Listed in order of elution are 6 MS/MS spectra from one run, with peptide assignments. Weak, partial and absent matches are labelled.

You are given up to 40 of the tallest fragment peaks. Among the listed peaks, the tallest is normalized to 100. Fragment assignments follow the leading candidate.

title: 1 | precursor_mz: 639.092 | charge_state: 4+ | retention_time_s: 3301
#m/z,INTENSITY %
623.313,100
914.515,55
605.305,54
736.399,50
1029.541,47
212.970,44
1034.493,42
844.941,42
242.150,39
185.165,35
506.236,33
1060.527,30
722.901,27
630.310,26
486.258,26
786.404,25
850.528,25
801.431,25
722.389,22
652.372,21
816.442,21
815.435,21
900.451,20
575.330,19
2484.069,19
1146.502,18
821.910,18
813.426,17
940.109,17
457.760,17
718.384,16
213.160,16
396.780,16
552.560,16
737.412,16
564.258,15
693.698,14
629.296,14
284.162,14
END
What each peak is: y5 at 575.33, y8 +PNK at 914.52, y8^2 at 457.76, y9 +D at 1029.54, y13^2 at 722.39, y15^2 +SA at 801.43, y16^2 +S at 844.94, b6 at 623.31, b7 +L at 736.40, y17-NH3^2 at 900.45, b5-H2O at 506.24, b6-H2O at 605.31, b7-H2O at 718.38, internal VL-CO at 185.17, internal VL at 213.16, internal LQ at 242.15
Peptide: GHEVTVLQSSASTLIDPNKPLAM[Oxidation]K via the M+1 peak [85%]

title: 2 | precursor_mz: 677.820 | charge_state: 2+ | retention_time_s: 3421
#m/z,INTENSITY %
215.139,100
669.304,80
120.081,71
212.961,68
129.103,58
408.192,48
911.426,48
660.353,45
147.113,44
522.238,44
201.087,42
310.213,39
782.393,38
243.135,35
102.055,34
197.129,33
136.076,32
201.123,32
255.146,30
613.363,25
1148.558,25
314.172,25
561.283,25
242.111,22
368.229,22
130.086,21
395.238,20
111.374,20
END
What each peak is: y1 +K at 147.11, y3 +C[Propionamide]S at 408.19, y4 +N at 522.24, y5 +F at 669.30, y6 +I at 782.39, y7 +E at 911.43, b2 +EL at 243.14, b3 +A at 314.17, y1-H2O at 129.10, y1-NH3 at 130.09, a1 at 102.06, a2 at 215.14, internal AE at 201.09, immonium F at 120.08
Peptide: ELAEEIFNC[Propionamide]SK via the M+1 peak [99%]

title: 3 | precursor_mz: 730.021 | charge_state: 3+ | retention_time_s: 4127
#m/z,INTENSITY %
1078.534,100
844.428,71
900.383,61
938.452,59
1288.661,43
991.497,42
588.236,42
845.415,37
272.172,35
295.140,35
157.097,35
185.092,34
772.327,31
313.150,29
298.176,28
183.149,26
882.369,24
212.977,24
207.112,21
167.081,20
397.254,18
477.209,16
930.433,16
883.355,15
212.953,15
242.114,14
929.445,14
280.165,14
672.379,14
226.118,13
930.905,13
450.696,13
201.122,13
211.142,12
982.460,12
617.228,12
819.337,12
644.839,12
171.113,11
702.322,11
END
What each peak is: y3 +HLK at 397.25, y6 +GAF at 672.38, y8 +DG at 844.43, y9 +F at 991.50, y10 +S at 1078.53, y12 +PL at 1288.66, y12^2 at 644.84, y17^2 at 938.45, b3 +AGP at 226.12, b4 +S at 313.15, b8 at 772.33, b9 +Q at 900.38, y17-H2O^2 at 929.45, b4-H2O at 295.14, b9-H2O at 882.37, b9-NH3 at 883.36, internal PS-CO at 157.10, internal PS-H2O at 167.08, internal PL-CO at 183.15, internal PS at 185.09, internal LS at 201.12, internal PL at 211.14, internal GPS at 242.11, internal PLS-H2O at 280.17, internal PLS at 298.18, internal PGSW[Dioxidation]Q at 588.24
Peptide: AGPSPGSW[Dioxidation]QPLSFDGGAFHLK [35%]

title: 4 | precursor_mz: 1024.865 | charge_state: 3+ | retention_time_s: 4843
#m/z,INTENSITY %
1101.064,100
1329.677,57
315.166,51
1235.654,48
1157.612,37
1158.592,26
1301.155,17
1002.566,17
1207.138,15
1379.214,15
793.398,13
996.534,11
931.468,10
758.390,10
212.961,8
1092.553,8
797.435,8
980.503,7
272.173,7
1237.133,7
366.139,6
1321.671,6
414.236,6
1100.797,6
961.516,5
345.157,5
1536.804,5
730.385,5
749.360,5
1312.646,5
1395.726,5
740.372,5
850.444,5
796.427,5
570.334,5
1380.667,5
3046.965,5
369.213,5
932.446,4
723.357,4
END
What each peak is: y9 at 1002.57, y15^2 at 793.40, y17^2 +YL at 931.47, y20^2 +PLE at 1101.06, y21^2 +I at 1157.61, y22^2 +V at 1207.14, y23^2 +G at 1235.65, y24^2 +M at 1301.16, y25^2 +G at 1329.68, y26^2 +V at 1379.21, b3 +SNL at 315.17, b4 +V at 414.24, b8 at 758.39, y20-NH3^2 at 1092.55, b8-H2O at 740.37, internal VGMG at 345.16
Peptide: SNLVGMGVIPLEYLPGENADTLGLTGRER via the M+1 peak [90%]

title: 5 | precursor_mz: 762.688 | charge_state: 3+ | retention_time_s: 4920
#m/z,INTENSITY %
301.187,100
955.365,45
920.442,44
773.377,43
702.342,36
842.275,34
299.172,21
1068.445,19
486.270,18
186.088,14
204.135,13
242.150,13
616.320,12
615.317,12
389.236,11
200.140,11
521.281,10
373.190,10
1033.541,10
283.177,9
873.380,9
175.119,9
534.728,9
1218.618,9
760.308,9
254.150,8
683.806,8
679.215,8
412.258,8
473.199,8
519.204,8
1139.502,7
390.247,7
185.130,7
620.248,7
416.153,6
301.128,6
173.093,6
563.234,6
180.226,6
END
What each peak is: y2 +GK at 204.14, y3 +P at 301.19, y5 +GQ at 486.27, y6 +E at 615.32, y7 +S at 702.34, y8 +A at 773.38, y9 +F at 920.44, y10 +L at 1033.54, y12 +AN at 1218.62, b2 +YH at 301.13, b3 +D at 416.15, b4 +F at 563.23, b5 +G at 620.25, b7 +C[Trioxidation]A at 842.28, b8 +L at 955.37, b9 +L at 1068.45, b9^2 at 534.73, b10 +A at 1139.50, b12^2 +NL at 683.81, y3-H2O at 283.18, internal AL at 185.13, internal AN at 186.09, internal LAN at 299.17, internal LLAN at 412.26
Peptide: YHDFGC[Trioxidation]ALLANLFASEGQPGK [85%]

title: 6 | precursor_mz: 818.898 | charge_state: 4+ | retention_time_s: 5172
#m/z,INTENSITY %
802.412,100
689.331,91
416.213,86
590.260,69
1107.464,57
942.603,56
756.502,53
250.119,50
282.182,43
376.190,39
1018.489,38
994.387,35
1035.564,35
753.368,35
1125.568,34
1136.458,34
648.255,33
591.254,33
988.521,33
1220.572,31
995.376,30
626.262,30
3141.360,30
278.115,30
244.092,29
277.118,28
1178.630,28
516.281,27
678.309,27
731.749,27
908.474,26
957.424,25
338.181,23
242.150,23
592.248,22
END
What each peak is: y4 at 416.21, y5 +C[Propionamide] at 590.26, y6 +V at 689.33, y7 +L at 802.41, y9 +SV at 988.52, b2 +NY at 278.12, b9 at 994.39, b10 +I at 1107.46, a2 at 250.12
Peptide: NYDGDVQSDILAQGFGSLGLMTSVLVC[Propionamide]PDGK via the M+2 peak [90%]

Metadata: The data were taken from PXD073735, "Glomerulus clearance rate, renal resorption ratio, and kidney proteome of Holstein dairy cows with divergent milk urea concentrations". The sample material stems from Bos taurus. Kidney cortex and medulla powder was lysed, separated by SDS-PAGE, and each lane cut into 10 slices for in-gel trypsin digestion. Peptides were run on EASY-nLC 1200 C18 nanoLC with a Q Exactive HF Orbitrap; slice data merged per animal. Conditions of this sample: strain: German Holstein; material: kidney cortex and medulla; medium: total mixed ration, 15% crude protein. Protein digestion was performed with trypsin. Acquired on Q Exactive HF.